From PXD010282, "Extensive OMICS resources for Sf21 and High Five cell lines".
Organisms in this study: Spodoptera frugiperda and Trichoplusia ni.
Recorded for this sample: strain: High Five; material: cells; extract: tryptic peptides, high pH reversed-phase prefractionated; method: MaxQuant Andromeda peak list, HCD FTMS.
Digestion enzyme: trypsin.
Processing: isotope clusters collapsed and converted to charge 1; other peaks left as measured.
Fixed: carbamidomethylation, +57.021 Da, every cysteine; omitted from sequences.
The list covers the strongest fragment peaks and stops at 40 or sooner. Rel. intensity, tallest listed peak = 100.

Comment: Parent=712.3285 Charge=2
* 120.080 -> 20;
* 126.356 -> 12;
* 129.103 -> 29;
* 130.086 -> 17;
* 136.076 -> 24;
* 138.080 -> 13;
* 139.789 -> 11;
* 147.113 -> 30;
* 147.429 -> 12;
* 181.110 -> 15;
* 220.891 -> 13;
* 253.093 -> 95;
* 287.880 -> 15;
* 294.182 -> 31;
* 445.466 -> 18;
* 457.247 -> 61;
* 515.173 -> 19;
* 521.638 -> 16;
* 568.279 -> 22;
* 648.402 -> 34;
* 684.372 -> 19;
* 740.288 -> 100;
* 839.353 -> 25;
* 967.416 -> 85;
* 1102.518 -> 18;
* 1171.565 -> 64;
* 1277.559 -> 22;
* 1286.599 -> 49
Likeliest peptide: HDGSVEDVQYFK (99%)
Mods: none
Formula: C63H90N16O22
Theoretical neutral mass: 1422.6416 Da
Mass error: +0.6 ppm
Share of listed intensity explained: 78%
Residues whose order the peaks leave open: G3-D7
Fragment annotation: 120.080 = Imm-F, 129.103 = y1-18, 130.086 = y1-17, 136.076 = Imm-Y, 147.113 = y1, 253.093 = b2, 294.182 = y2, 457.247 = y3, 568.279 = y4-17, 684.372 = y5, 740.288 = b7, 839.353 = b8, 967.416 = b9, 1171.565 = y10, 1277.559 = b11, 1286.599 = y11